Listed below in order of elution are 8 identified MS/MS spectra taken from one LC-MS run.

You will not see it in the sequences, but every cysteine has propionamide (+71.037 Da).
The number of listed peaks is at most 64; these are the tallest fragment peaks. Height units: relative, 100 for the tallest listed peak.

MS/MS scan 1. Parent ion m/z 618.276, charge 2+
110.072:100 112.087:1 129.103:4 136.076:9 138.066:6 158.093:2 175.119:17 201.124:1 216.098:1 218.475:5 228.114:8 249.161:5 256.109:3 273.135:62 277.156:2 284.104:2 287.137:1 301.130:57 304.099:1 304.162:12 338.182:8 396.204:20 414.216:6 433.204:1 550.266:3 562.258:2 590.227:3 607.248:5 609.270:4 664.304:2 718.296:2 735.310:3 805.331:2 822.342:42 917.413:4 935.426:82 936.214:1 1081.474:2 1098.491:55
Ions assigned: 175.119 is y1 +R; 304.162 is y2 +E; 433.204 is y3 +E; 607.248 is y4 +C; 735.310 is y5 +Q; 822.342 is y6 +S; 935.426 is y7 +I; 1098.491 is y8 +Y; 301.130 is b2 +HY; 414.216 is b3 +I; 158.093 is y1-NH3; 287.137 is y2-NH3; 590.227 is y4-NH3; 917.413 is y7-H2O; 396.204 is b3-H2O; 273.135 is a2; 609.270 is parent-H2O++; 201.124 is internal-IS; 216.098 is internal-SQ; 249.161 is internal-YI-CO; 277.156 is internal-YI; 304.099 is internal-CE; 110.072 is imm. H; 112.087 is imm. R-NH3; 136.076 is imm. Y
Ranking:
* HYISQCEER (99%)
Share of listed intensity explained: 91% | Backbone bonds with an ion: 8 of 8

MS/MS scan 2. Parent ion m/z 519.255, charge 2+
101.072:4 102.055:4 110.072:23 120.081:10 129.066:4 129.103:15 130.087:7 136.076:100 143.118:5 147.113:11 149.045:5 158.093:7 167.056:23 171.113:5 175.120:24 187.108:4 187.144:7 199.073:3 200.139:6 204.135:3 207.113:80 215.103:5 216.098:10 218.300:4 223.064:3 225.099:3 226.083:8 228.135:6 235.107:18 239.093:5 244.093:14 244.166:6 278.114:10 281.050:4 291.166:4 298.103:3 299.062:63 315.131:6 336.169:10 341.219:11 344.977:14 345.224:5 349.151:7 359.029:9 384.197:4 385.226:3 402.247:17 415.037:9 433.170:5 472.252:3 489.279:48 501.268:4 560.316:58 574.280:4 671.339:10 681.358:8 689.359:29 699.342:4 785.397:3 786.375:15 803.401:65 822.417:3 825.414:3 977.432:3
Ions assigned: 175.120 is y1 +R; 345.224 is y3 +GL; 402.247 is y4 +G; 489.279 is y5 +S; 560.316 is y6 +A; 689.359 is y7 +E; 803.401 is y8 +N; 235.107 is b2 +AY; 349.151 is b3 +N; 158.093 is y1-NH3; 472.252 is y5-NH3; 785.397 is y8-H2O; 786.375 is y8-NH3; 207.113 is a2; 143.118 is internal-GL-CO; 171.113 is internal-GL; 216.098 is internal-ASG; 226.083 is internal-NE-H2O; 228.135 is internal-GGL; 244.093 is internal-NE; 278.114 is internal-YN; 315.131 is internal-NEA; 102.055 is imm. E; 136.076 is imm. Y
Ranking:
* AYNEASGGLR (99%)
Share of listed intensity explained: 62% | Backbone bonds with an ion: 7 of 9

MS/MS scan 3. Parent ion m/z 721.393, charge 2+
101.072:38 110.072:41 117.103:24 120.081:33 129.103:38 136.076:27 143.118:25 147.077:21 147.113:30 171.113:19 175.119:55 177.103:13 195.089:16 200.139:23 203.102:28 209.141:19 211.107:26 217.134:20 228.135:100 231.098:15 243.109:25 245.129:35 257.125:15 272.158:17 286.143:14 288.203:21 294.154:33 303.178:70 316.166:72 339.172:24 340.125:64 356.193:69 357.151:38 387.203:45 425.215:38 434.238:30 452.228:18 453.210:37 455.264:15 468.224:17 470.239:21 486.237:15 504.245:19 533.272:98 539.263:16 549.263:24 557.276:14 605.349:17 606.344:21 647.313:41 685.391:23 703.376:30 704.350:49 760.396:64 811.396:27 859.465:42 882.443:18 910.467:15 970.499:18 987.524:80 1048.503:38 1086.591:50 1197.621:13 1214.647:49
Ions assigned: 175.119 is y1 +R; 303.178 is y2 +Q; 647.313 is y5 +TQD; 760.396 is y6 +L; 859.465 is y7 +V; 987.524 is y8 +Q; 1086.591 is y9 +V; 1214.647 is y10 +Q; 228.135 is b2 +VQ; 356.193 is b3 +Q; 455.264 is b4 +V; 970.499 is y8-NH3; 1197.621 is y10-NH3; 211.107 is b2-NH3; 200.139 is a2; 101.072 is imm. Q
Ranking:
* VQQVQVLTQDQR (99%)
Share of listed intensity explained: 36% | Backbone bonds with an ion: 8 of 11

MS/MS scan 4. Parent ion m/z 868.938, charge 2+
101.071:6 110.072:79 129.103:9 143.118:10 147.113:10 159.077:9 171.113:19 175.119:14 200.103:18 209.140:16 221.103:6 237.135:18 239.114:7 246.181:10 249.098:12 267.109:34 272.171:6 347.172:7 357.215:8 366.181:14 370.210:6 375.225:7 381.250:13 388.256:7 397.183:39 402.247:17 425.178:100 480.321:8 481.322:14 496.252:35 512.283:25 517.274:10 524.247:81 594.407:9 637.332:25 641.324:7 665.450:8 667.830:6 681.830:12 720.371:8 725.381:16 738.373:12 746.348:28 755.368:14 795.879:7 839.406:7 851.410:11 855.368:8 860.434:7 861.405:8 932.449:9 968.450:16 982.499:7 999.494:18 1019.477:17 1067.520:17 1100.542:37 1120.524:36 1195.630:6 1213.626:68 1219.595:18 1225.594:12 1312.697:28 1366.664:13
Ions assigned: 147.113 is y1 +K; 246.181 is y2 +V; 375.225 is y3 +E; 512.283 is y4 +H; 641.324 is y5 +E; 755.368 is y6 +N; 999.494 is y8 +ML; 1100.542 is y9 +T; 1213.626 is y10 +L; 1312.697 is y11 +V; 725.381 is y12++ +H; 159.077 is b2 +SA; 425.178 is b4 +EH; 524.247 is b5 +V; 637.332 is b6 +L; 738.373 is b7 +T; 982.499 is b9 +ML; 1225.594 is b11 +NE; 681.830 is b12++ +H; 746.348 is b13++ +E; 795.879 is b14++ +V; 129.103 is y1-H2O; 357.215 is y3-H2O; 720.371 is b7-H2O; 851.410 is b8-H2O; 397.183 is a4; 496.252 is a5; 209.140 is internal-HV-CO; 237.135 is internal-HV; 239.114 is internal-EH-CO; 249.098 is internal-EH-H2O; 267.109 is internal-EH; 110.072 is imm. H
Ranking:
* SAEHVLTMLNEHEVK (99%)
Share of listed intensity explained: 69% | Backbone bonds with an ion: 12 of 14

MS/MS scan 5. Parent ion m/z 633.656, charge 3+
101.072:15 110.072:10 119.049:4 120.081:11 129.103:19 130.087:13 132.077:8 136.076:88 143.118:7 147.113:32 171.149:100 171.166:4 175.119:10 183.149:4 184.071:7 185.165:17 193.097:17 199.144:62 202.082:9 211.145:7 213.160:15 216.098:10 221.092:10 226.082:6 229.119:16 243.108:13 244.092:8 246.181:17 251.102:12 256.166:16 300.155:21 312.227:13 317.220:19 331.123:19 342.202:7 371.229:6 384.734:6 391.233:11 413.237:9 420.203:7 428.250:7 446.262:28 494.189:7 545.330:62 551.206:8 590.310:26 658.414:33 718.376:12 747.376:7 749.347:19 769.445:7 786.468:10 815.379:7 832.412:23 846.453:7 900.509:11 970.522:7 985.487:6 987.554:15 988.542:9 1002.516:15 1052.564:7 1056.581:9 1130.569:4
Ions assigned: 147.113 is y1 +K; 246.181 is y2 +V; 317.220 is y3 +A; 446.262 is y4 +E; 545.330 is y5 +V; 658.414 is y6 +I; 786.468 is y7 +Q; 900.509 is y8 +N; 987.554 is y9 +S; 199.144 is b2 +VV; 256.166 is b3 +G; 749.347 is b7; 129.103 is y1-H2O; 130.087 is y1-NH3; 428.250 is y4-H2O; 769.445 is y7-NH3; 384.734 is y7-H2O++; 970.522 is y9-NH3; 171.149 is a2; 184.071 is internal-SN-H2O; 185.165 is internal-IV-CO; 193.097 is internal-GY-CO; 202.082 is internal-SN; 213.160 is internal-IV; 216.098 is internal-SQ; 221.092 is internal-GY; 229.119 is internal-VE; 243.108 is internal-NQ; 244.092 is internal-QD; 251.102 is internal-YS; 300.155 is internal-VEA; 331.123 is internal-SQD; 342.202 is internal-IVE; 413.237 is internal-IVEA; 494.189 is internal-YSQD; 101.072 is imm. Q; 136.076 is imm. Y
Ranking:
* VVGYSQDYSNQIVEAVK (99%)
Share of listed intensity explained: 76% | Backbone bonds with an ion: 12 of 16

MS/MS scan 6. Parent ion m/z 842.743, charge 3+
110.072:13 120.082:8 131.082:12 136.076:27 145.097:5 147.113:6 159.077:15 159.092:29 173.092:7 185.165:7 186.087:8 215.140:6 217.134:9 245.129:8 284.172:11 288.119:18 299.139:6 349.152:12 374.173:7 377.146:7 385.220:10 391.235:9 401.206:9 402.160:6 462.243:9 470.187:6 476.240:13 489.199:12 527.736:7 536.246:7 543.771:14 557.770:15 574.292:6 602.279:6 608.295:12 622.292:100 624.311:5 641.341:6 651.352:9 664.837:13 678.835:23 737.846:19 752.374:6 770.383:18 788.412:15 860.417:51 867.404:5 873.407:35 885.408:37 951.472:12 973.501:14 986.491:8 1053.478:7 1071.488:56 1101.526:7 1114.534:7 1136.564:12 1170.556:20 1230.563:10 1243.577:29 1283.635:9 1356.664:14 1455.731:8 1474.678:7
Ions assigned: 147.113 is y1 +K; 284.172 is y2 +H; 385.220 is y3 +T; 641.341 is y5 +QQ; 770.383 is y6 +E; 885.408 is y7 +D; 1071.488 is y8 +W; 536.246 is y8++; 1170.556 is y9 +V; 1283.635 is y10 +I; 159.077 is b2 +SA; 288.119 is b3 +E; 401.206 is b4 +L; 651.352 is b6 +LH; 788.412 is b7 +H; 951.472 is b8 +Y; 476.240 is b8++; 1114.534 is b9 +Y; 557.770 is b9++; 1243.577 is b10 +E; 622.292 is b10++; 1356.664 is b11 +I; 678.835 is b11++; 1455.731 is b12 +V; 624.311 is y5-NH3; 752.374 is y6-H2O; 867.404 is y7-H2O; 1053.478 is y8-H2O; 527.736 is y8-NH3++; 131.082 is a2; 110.072 is imm. H; 136.076 is imm. Y; 159.092 is imm. W
Ranking:
* SAELLHHYYEIVWDEQQTHK (98%)
Share of listed intensity explained: 62% | Backbone bonds with an ion: 16 of 19

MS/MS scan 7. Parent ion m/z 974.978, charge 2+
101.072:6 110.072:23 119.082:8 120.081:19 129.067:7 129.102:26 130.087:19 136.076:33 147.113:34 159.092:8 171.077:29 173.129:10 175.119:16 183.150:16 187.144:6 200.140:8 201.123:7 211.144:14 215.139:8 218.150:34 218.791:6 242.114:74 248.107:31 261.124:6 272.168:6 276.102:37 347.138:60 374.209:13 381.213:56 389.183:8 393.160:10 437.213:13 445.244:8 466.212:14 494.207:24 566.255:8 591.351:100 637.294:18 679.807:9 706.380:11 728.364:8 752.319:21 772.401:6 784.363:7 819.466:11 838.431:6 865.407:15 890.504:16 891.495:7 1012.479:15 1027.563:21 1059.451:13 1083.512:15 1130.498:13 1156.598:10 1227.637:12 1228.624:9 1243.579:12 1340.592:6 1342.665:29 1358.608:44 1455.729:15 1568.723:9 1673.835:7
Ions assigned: 147.113 is y1 +K; 218.150 is y2 +A; 381.213 is y3 +Y; 591.351 is y5 +PI; 706.380 is y6 +D; 819.466 is y7 +L; 890.504 is y8 +A; 1027.563 is y9 +H; 1156.598 is y10 +E; 1227.637 is y11 +A; 1342.665 is y12 +D; 276.102 is b2 +TC; 347.138 is b3 +A; 494.207 is b4 +F; 1059.451 is b9; 1130.498 is b10 +A; 1243.579 is b11 +L; 1358.608 is b12 +D; 679.807 is b12++; 129.102 is y1-H2O; 130.087 is y1-NH3; 200.140 is y2-H2O; 201.123 is y2-NH3; 1340.592 is b12-H2O; 248.107 is a2; 466.212 is a4; 183.150 is internal-PI-CO; 211.144 is internal-PI; 374.209 is internal-PIY; 393.160 is internal-CAF; 437.213 is internal-HALD; 445.244 is internal-PIYA; 110.072 is imm. H; 120.081 is imm. F; 136.076 is imm. Y
Ranking:
* TCAFIDAEHALDPIYAK (99%)
Share of listed intensity explained: 69% | Backbone bonds with an ion: 14 of 16

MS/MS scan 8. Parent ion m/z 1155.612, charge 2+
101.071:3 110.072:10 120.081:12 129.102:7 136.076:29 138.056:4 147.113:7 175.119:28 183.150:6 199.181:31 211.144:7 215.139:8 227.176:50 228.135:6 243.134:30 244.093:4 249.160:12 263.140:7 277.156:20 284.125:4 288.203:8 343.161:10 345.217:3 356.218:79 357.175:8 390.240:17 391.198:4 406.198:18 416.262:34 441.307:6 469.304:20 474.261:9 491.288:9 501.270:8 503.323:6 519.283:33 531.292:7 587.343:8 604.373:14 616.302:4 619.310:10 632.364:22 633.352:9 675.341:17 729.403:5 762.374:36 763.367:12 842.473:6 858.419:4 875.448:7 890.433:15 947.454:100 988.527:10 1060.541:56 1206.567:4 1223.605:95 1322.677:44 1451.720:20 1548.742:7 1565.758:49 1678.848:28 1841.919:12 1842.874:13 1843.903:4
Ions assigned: 175.119 is y1 +R; 288.203 is y2 +I; 416.262 is y3 +Q; 531.292 is y4 +D; 675.341 is y6 +GS; 762.374 is y7 +S; 890.433 is y8 +Q; 947.454 is y9 +G; 1060.541 is y10 +L; 1223.605 is y11 +Y; 1322.677 is y12 +V; 1451.720 is y13 +E; 1565.758 is y14 +N; 1678.848 is y15 +L; 1841.919 is y16 +Y; 227.176 is b2 +IL; 356.218 is b3 +E; 469.304 is b4 +L; 632.364 is b5 +Y; 988.527 is b8 +LNE; 1206.567 is y11-NH3; 1548.742 is y14-NH3; 842.473 is b7-NH3; 199.181 is a2; 441.307 is a4; 604.373 is a5; 215.139 is internal-LE-CO; 228.135 is internal-LN; 243.134 is internal-LE; 244.093 is internal-NE; 249.160 is internal-LY-CO; 263.140 is internal-VY; 277.156 is internal-LY; 343.161 is internal-NEV; 357.175 is internal-LNE; 390.240 is internal-LYL; 391.198 is internal-YLN; 406.198 is internal-ELY; 519.283 is internal-LELY; 101.071 is imm. Q; 136.076 is imm. Y
Ranking:
* ILELYLNEVYLGQSGSDQIR (90%)
Share of listed intensity explained: 86% | Backbone bonds with an ion: 17 of 19

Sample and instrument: The proteins had been digested by trypsin. Instrument for these spectra: Q Exactive.